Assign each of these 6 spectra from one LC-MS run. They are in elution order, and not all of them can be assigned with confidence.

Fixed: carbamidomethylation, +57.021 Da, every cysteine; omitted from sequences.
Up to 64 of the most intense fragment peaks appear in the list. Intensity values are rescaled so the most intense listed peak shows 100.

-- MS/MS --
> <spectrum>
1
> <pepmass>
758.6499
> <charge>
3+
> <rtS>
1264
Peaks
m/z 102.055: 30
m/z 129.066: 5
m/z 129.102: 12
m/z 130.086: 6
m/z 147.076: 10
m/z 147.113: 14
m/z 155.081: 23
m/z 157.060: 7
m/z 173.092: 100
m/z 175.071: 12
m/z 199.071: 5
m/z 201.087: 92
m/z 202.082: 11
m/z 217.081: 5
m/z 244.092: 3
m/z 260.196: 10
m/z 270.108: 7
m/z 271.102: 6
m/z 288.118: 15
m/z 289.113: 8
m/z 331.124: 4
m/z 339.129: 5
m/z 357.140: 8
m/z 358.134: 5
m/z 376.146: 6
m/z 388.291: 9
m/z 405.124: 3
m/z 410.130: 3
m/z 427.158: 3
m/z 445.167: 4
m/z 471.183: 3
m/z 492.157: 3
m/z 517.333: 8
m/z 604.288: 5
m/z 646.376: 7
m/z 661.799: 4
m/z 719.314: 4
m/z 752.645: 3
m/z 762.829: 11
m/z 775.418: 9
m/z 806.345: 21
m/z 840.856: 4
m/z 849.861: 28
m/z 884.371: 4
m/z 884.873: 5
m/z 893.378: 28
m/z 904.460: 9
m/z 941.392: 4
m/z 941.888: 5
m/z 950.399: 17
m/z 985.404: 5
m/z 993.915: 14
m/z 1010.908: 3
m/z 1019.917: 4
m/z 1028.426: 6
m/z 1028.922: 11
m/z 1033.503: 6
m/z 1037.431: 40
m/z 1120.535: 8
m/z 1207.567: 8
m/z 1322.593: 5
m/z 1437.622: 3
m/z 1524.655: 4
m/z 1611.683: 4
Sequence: AESSNSSSSDDSSEEEEEKLK (near certain)
Theoretical neutral mass: 2272.9303 Da
Intensity explained: 91%
Taxon: Homo sapiens
Ion assignments: y1 at 147.113 | y2 at 260.196 | y3 at 388.291 | y4 at 517.333 | y5 at 646.376 | y6 at 775.418 | y7 at 904.460 | y8 at 1033.503 | y9 at 1120.535 | y10 at 1207.567 | y10²⁺ at 604.288 | y11 at 1322.593 | y11²⁺ at 661.799 | y12 at 1437.622 | y12²⁺ at 719.314 | y13 at 1524.655 | y13²⁺ at 762.829 | y14 at 1611.683 | y14²⁺ at 806.345 | y15²⁺ at 849.861 | y16²⁺ at 893.378 | y17²⁺ at 950.399 | y18²⁺ at 993.915 | y19²⁺ at 1037.431 | b2 at 201.087 | b3 at 288.118 | y1-H2O at 129.102 | y1-NH3 at 130.086 | y15-H2O²⁺ at 840.856 | y16-H2O²⁺ at 884.371 | y17-H2O²⁺ at 941.392 | y17-NH3²⁺ at 941.888 | y18-NH3²⁺ at 985.404 | y19-H2O²⁺ at 1028.426 | y19-NH3²⁺ at 1028.922 | b3-H2O at 270.108 | b4-H2O at 357.140 | b5-H2O at 471.183 | a2 at 173.092 | p-H2O³⁺ at 752.645 | int. SS-CO at 147.076 | int. SS-H2O at 157.060 | int. SS at 175.071 | int. ES-H2O at 199.071 | int. SN at 202.082 | int. ES at 217.081 | int. SSN-H2O at 271.102 | int. SSN at 289.113 | int. SSNS at 376.146 | int. SSDD at 405.124 | imm E at 102.055 | y16-H2O²⁺ M+1 at 884.873

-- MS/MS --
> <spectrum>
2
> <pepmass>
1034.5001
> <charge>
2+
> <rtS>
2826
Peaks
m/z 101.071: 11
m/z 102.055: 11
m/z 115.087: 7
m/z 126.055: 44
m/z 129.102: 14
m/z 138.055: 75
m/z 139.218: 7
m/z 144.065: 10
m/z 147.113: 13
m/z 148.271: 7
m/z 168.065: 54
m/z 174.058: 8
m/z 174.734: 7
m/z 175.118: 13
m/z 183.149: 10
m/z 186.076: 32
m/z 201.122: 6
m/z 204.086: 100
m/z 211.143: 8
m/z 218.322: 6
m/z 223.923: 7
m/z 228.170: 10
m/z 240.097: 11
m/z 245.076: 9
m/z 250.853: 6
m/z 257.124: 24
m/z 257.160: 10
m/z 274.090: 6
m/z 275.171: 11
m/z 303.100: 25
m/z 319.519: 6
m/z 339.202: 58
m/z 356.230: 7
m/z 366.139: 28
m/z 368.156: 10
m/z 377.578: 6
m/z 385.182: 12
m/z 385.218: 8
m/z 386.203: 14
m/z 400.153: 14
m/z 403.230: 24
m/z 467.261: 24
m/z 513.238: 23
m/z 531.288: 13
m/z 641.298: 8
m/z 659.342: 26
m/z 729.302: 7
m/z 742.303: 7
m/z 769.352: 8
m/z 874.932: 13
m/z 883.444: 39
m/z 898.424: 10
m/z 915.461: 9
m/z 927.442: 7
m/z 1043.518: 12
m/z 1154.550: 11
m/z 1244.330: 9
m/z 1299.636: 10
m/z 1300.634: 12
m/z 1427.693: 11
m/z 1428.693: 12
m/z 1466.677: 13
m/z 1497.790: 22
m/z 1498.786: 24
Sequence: [Acetyl]-MEPLQQQQQQQQQQQK (near certain)
Theoretical neutral mass: 2066.9804 Da
Intensity explained: 43%
Taxon: Homo sapiens
Ion assignments: y1 at 147.113 | y2 at 275.171 | y3 at 403.230 | y4 at 531.288 | y5 at 659.342 | y7 at 915.461 | y8 at 1043.518 | y10 at 1299.636 | y11 at 1427.693 | y14²⁺ at 883.444 | b1 at 174.058 | b2 at 303.100 | b3 at 400.153 | b4 at 513.238 | b5 at 641.298 | b6 at 769.352 | y1-H2O at 129.102 | y2-H2O at 257.160 | y3-H2O at 385.218 | y3-NH3 at 386.203 | y9-NH3 at 1154.550 | y14-NH3²⁺ at 874.932 | int. PLQ at 339.202 | int. QQQ at 385.182 | int. PLQQ at 467.261 | imm Q at 101.071 | imm E at 102.055 | y10 M+1 at 1300.634 | y11 M+1 at 1428.693

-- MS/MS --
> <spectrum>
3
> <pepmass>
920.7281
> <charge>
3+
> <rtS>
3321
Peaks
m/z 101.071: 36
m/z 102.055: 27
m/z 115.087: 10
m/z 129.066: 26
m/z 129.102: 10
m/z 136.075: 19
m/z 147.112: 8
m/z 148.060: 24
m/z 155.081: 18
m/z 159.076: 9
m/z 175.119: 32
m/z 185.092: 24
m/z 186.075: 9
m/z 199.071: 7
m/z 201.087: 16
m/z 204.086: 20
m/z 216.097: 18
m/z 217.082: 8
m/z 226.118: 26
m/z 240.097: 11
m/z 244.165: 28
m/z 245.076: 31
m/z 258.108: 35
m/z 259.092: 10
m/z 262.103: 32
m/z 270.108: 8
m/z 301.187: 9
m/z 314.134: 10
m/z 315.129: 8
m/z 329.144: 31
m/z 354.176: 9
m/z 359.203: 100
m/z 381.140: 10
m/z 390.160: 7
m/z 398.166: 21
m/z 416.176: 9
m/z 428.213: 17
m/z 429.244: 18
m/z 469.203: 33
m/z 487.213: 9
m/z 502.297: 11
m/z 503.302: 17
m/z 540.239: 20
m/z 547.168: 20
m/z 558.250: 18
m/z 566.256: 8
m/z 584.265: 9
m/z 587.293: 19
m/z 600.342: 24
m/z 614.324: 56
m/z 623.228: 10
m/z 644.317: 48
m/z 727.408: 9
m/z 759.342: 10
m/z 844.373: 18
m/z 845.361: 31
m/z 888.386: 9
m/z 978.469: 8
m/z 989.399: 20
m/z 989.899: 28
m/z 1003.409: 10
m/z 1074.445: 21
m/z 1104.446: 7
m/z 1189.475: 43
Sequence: ASSSLSSSSSSSSAASSLDADEDGPMPSR (very likely)
Theoretical neutral mass: 2759.1676 Da
Intensity explained: 31%
Taxon: Homo sapiens
Ion assignments: y1 at 175.119 | y3 at 359.203 | y5 at 587.293 | y6 at 644.317 | y7 at 759.342 | y8 at 888.386 | y9 at 1003.409 | y10 at 1074.445 | y11 at 1189.475 | b2 at 159.076 | b4-H2O at 315.129 | b5-H2O at 428.213 | int. SSS at 262.103 | int. DGP at 270.108 | imm E at 102.055

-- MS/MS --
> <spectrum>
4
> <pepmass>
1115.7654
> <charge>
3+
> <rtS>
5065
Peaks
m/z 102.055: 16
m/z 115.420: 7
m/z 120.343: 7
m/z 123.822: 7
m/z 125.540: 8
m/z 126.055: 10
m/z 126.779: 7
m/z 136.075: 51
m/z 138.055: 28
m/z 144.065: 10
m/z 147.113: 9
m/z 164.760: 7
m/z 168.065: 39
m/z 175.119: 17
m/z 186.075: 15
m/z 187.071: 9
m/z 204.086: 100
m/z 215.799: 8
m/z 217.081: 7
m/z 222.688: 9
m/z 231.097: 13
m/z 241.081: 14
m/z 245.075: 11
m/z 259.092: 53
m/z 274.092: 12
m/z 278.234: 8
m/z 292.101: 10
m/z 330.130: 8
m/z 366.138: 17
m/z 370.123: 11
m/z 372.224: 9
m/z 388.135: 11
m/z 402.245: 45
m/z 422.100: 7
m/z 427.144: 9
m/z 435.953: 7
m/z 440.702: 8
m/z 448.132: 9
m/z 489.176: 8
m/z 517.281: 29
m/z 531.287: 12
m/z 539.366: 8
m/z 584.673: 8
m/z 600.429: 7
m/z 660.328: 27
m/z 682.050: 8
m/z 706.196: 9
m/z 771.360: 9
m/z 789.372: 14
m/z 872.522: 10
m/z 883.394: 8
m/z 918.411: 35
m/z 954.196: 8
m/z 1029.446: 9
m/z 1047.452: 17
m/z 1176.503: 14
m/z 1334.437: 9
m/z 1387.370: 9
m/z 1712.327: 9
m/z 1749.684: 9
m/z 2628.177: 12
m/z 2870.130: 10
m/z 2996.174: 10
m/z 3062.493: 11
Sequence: EEIQDEEDDDDYVEEGEEEEEEEEGGLR as its M+1 isotope (very likely)
Theoretical neutral mass: 3343.2655 Da
Intensity explained: 40%
Taxon: Homo sapiens
Ion assignments: y1 at 175.119 | y4 at 402.245 | y5 at 531.287 | y6 at 660.328 | y7 at 789.372 | y8 at 918.411 | y9 at 1047.452 | y10 at 1176.503 | y15 at 1749.684 | b2 at 259.092 | y7-H2O at 771.360 | y9-H2O at 1029.446 | b2-H2O at 241.081 | a1 at 102.055 | a2 at 231.097 | int. EEE-H2O at 370.123 | int. EEE at 388.135 | imm Y at 136.075

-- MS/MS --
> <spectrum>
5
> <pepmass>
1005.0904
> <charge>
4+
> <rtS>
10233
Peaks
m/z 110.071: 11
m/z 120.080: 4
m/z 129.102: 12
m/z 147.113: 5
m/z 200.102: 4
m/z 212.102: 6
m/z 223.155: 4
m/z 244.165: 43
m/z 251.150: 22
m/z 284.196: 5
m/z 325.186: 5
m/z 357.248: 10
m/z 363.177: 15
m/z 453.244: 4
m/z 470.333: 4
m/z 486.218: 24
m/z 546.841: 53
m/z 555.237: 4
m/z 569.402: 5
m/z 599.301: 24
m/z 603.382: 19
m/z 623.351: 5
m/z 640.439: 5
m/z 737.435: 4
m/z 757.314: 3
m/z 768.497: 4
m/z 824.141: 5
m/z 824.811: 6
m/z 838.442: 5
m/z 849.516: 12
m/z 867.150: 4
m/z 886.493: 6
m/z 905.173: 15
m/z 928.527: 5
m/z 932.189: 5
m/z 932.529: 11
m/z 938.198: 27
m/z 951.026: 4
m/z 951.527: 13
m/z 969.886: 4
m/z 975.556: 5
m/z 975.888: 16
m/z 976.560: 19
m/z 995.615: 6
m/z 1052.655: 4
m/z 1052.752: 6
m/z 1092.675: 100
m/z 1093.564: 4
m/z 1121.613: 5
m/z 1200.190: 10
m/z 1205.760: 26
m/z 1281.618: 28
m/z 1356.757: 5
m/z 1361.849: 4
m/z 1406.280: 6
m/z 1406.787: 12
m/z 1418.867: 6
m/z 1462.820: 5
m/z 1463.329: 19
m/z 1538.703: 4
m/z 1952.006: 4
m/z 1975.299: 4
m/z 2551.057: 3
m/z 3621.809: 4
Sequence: HLQLAIRNDEELNKLLGKVTIAQGGVLPNIQAVLLPK as its M+1 isotope (toss-up); HLQLAIRNDEELN[Deamidated]KLLGKVTIAQGGVLPNIQAVLLPK (long shot); HLQLAIRN[Deamidated]DEELNKLLGKVTIAQGGVLPNIQAVLLPK (long shot); HLQ[Deamidated]LAIRNDEELNKLLGKVTIAQGGVLPNIQAVLLPK (long shot)
Ion assignments, taking the likeliest candidate: y1 at 147.113 | y2 at 244.165 | y3 at 357.248 | y4 at 470.333 | y5 at 569.402 | y6 at 640.439 | y7 at 768.497 | y9 at 995.615 | y10 at 1092.675 | y10²⁺ at 546.841 | y11 at 1205.760 | y11²⁺ at 603.382 | y13 at 1361.849 | y14 at 1418.867 | b2 at 251.150 | b16²⁺ at 951.026 | b21²⁺ at 1200.190 | b22³⁺ at 824.141 | b25²⁺ at 1356.757 | b26²⁺ at 1406.280 | b27³⁺ at 975.556 | y1-H2O at 129.102 | a2 at 223.155 | int. AQ at 200.102 | int. PN at 212.102 | int. LLG at 284.196 | int. LPN at 325.186 | int. PNIQ at 453.244 | int. EELN at 486.218 | int. PNIQAV at 623.351 | imm H at 110.071 | b16²⁺ M+1 at 951.527 | b27³⁺ M+1 at 975.888 | b26²⁺ M+1 at 1406.787

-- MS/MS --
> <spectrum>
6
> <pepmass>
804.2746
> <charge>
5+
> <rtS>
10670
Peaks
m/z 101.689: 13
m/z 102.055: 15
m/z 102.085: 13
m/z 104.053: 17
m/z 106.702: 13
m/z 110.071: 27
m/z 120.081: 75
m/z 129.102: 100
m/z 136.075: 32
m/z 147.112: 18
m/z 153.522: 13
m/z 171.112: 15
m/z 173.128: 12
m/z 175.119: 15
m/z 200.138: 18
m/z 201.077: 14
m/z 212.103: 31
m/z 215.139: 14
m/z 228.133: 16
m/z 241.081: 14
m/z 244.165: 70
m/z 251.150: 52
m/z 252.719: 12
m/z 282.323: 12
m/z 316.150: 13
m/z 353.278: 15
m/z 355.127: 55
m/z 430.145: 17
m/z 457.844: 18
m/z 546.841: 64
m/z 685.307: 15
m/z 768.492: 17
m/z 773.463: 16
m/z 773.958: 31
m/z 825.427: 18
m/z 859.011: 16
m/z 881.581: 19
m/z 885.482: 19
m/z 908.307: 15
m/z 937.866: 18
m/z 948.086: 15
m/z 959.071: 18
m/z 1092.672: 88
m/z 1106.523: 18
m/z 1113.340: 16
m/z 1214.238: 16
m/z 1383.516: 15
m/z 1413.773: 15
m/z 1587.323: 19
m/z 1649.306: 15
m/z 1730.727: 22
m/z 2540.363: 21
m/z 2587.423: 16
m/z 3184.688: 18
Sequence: HLQLAIRNDEELNKLLGKVTIAQGGVLPNIQAVLLPK as its M+1 isotope (toss-up)
Ion assignments: y1 at 147.112 | y2 at 244.165 | y7 at 768.492 | y8 at 881.581 | y10 at 1092.672 | y10²⁺ at 546.841 | b2 at 251.150 | b26³⁺ at 937.866 | y1-H2O at 129.102 | b15-H2O²⁺ at 885.482 | imm E at 102.055 | imm H at 110.071

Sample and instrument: Species: Homo sapiens. Experimental condition: method: strong cation exchange fractionation; extract: strong cation exchange peptide fraction; fraction: SCX fraction 2. Digestion protease: trypsin. Fragmentation method: HCD.